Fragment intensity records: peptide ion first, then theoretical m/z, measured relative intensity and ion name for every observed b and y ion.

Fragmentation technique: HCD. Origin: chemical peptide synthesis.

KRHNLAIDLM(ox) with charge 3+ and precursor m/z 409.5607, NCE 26
- 166.053(440) [y1]
- 268.656(10) [b4 2+]
- 279.137(80) [y2]
- 325.198(90) [b5 2+]
- 360.717(140) [b6 2+]
- 417.259(110) [b7 2+]
- 422.262(30) [b3]
- 474.772(1000) [b8 2+]
- 531.314(470) [b9 2+]
- 536.305(20) [b4]
- 649.389(20) [b5]
- 720.426(40) [b6]
- 948.537(90) [b8]

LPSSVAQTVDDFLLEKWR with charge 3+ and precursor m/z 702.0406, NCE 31
- 211.144(228) [b2]
- 298.176(88) [b3]
- 366.214(88) [y5 2+]
- 385.208(53) [b4]
- 422.756(70) [y6 2+]
- 484.277(88) [b5]
- 489.293(298) [y3]
- 496.290(123) [y7 2+]
- 553.803(88) [y8 2+]
- 555.314(70) [b6]
- 611.317(70) [y9 2+]
- 618.336(404) [y4]
- 660.851(70) [y10 2+]
- 683.372(88) [b7]
- 711.375(228) [y11 2+]
- 731.420(527) [y5]
- 775.404(228) [y12 2+]
- 784.420(70) [b8]
- 810.923(842) [y13 2+]
- 844.504(228) [y6]
- 860.457(228) [y14 2+]
- 883.488(18) [b9]
- 903.973(527) [y15 2+]
- 947.489(1000) [y16 2+]
- 991.572(140) [y7]
- 996.015(439) [y17 2+]
- 998.515(35) [b10]
- 1106.599(105) [y8]
- 1113.542(193) [b11]
- 1221.626(211) [y9]
- 1260.611(70) [b12]
- 1320.695(53) [y10]
- 1421.742(70) [y11]
- 1549.801(18) [y12]

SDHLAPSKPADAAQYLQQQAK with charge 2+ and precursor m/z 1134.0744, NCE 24
- 340.125(140) [b3]
- 346.208(80) [y3]
- 453.209(320) [b4]
- 474.267(80) [y4]
- 524.246(1000) [b5]
- 602.326(60) [y5]
- 715.410(70) [y6]
- 836.426(270) [b8]
- 872.455(90) [y16 2+]
- 878.473(70) [y7]
- 907.973(80) [y17 2+]
- 961.474(50) [b18 2+]
- 964.515(80) [y18 2+]
- 1006.532(50) [y8]
- 1025.503(130) [b19 2+]
- 1033.045(670) [y19 2+]
- 1061.022(230) [b20 2+]
- 1119.543(320) [b11]
- 1148.606(290) [y10]
- 1190.580(60) [b12]
- 1263.633(50) [y11]
- 1389.676(70) [b14]
- 1431.723(330) [y13]
- 1552.739(70) [b15]
- 1743.902(550) [y16]
- 1814.940(130) [y17]

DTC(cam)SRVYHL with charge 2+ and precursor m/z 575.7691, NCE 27
- 132.102(30) [y1]
- 217.082(50) [b2]
- 269.161(330) [y2]
- 360.161(10) [b6 2+]
- 432.224(70) [y3]
- 441.692(20) [b7 2+]
- 467.732(110) [y7 2+]
- 510.222(1000) [b8 2+]
- 518.256(400) [y8 2+]
- 531.293(30) [y4]
- 620.246(50) [b5]
- 687.394(20) [y5]
- 719.314(140) [b6]
- 774.426(70) [y6]
- 882.377(630) [b7]
- 934.456(90) [y7]
- 1019.436(40) [b8]

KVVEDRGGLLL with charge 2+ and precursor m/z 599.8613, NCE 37
- 132.102(140) [y1]
- 228.171(60) [b2]
- 245.186(60) [y2]
- 327.239(30) [b3]
- 421.230(10) [b8 2+]
- 477.772(50) [b9 2+]
- 534.314(50) [b10 2+]
- 571.309(10) [b5]
- 628.414(110) [y6]
- 743.441(160) [y7]
- 841.453(50) [b8]
- 872.484(250) [y8]
- 954.537(140) [b9]
- 971.552(1000) [y9]
- 1067.621(30) [b10]
- 1070.620(470) [y10]

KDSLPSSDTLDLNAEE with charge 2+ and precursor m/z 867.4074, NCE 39
- 148.060(623) [y1]
- 244.129(1000) [b2]
- 277.103(145) [y2]
- 331.161(232) [b3]
- 348.140(58) [y3]
- 415.698(29) [b8 2+]
- 444.245(753) [b4]
- 466.222(130) [b9 2+]
- 580.278(58) [b11 2+]
- 628.330(145) [b6]
- 715.362(87) [b7]
- 830.389(377) [b8]
- 931.437(348) [b9]
- 1044.521(87) [b10]
- 1159.548(841) [b11]
- 1272.632(72) [b12]